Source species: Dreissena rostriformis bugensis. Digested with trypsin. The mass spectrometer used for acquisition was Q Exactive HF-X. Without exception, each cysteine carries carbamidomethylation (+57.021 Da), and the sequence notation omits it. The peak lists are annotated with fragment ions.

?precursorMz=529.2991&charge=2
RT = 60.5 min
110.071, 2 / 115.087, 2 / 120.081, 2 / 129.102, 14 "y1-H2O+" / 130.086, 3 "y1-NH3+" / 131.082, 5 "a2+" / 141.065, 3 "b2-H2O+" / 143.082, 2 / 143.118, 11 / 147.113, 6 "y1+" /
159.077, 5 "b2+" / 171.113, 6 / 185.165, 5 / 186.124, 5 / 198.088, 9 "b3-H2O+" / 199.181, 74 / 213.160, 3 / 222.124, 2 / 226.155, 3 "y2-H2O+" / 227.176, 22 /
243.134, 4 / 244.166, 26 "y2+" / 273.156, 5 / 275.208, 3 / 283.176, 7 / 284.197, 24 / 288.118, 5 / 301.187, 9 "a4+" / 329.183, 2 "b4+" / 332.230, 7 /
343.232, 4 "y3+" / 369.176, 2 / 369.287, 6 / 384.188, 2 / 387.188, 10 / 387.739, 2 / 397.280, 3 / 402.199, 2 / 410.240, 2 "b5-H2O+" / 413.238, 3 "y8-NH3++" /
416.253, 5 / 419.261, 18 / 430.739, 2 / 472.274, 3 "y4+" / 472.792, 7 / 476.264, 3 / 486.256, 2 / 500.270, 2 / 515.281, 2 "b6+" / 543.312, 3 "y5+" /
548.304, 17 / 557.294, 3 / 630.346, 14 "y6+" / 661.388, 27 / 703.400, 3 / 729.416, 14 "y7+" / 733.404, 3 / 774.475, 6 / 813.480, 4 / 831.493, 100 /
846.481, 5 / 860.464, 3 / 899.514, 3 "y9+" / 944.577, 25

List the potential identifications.
GTGIVSAEVPK [confident]
Another precursor seems to contribute: ILGLIESGKK (2+), giving b2+ 227.176, y2+ 275.208, b3+ 284.197, y3+ 332.230, b4+ 397.280, y4+ 419.261, y5+ 548.304, y6+ 661.388, y7+ 774.475, y8+ 831.493, y9+ 944.577